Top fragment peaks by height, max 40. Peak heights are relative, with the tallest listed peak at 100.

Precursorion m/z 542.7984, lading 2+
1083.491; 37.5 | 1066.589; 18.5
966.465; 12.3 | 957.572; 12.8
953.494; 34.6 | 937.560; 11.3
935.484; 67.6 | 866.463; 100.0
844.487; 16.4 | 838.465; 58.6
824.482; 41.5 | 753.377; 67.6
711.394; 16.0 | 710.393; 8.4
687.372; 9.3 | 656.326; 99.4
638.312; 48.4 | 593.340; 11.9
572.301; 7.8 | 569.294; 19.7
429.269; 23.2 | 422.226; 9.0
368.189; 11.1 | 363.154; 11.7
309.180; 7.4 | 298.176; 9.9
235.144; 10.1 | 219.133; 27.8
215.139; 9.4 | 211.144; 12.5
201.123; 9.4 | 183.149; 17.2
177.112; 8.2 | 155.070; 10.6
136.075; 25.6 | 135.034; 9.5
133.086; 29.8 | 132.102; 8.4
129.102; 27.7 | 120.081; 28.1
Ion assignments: 132.102 -> y1+ +L, 219.133 -> y2+ +S, 429.269 -> y4+ +PL, 422.226 -> b3+ +RQH, 569.294 -> b4+ +F, 656.326 -> b5+ +S, 753.377 -> b6+ +P, 866.463 -> b7+ +L, 953.494 -> b8+ +S, 201.123 -> y2-H2O+, 638.312 -> b5-H2O+, 368.189 -> b6-H2O++, 935.484 -> b8-H2O+, 838.465 -> a7+, 183.149 -> internal-PL-CO, 211.144 -> internal-PL, 298.176 -> internal-SPL, 120.081 -> immonium F
Ranked matches: {"RQHFSPLSL": "99%"}
Modifications: none
Theoretical neutral mass: 1083.5825 Da
Error: -0.3 ppm
Species: Homo sapiens
Measured neutral mass: 1083.582 Da
Order not shown by the fragments: R1-H3

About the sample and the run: Species of origin: Homo sapiens. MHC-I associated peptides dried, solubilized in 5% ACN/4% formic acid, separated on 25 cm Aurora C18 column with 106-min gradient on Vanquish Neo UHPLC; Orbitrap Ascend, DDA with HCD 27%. Recorded for this sample: strain: CAMA-1; material: cell line; health: breast adenocarcinoma (HR+); treatment: abemaciclib. Enzyme field: none; sample not digested. What were the spectra measured on? LTQ FT.